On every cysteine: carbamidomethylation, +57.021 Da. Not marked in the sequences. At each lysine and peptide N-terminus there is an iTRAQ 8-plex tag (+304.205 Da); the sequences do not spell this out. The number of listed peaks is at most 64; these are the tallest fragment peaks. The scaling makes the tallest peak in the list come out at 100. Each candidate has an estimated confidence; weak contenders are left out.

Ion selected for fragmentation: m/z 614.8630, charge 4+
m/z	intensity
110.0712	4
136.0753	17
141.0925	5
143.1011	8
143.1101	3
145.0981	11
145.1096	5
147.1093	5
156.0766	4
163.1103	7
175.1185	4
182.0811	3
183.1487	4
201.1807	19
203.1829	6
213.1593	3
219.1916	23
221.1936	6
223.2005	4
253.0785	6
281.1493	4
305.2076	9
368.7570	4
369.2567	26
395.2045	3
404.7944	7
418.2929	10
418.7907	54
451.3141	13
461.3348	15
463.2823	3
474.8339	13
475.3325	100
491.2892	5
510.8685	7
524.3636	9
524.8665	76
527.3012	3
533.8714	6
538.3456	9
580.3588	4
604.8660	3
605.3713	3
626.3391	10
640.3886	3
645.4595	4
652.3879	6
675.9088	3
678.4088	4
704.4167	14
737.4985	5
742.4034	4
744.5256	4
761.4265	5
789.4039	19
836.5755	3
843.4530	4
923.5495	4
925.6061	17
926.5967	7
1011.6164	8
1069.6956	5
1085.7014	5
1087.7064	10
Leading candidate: KVLSGDAAGLQGVGSGK (probable)
Modifications: only the fixed ones
Elemental formula: C86[13C]21H186N29[15N]3O32
Calculated mass: 2455.4527 Da
Intensity explained: 35%
Bond coverage: 9 of 16
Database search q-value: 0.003
Measured neutral mass: 2455.423 Da
Peptide ends: one end was not made by the enzyme
Order taken from the database: S4-D6, L10-V13, G14-G16
Fragment annotation:
475.33	b3++
418.79	b2++
369.26	b1++
704.42	b9++
451.31	y1+
305.21	whole tag
652.39	y4+
836.58	b2+
640.39	b7++
605.37	b6++ iso1
675.91	b8++
604.87	b6++

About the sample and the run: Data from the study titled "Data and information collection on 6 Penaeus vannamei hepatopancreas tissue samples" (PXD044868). Sample from Penaeus vannamei. The peptides result from digestion with trypsin. What were the spectra measured on? Q Exactive HF.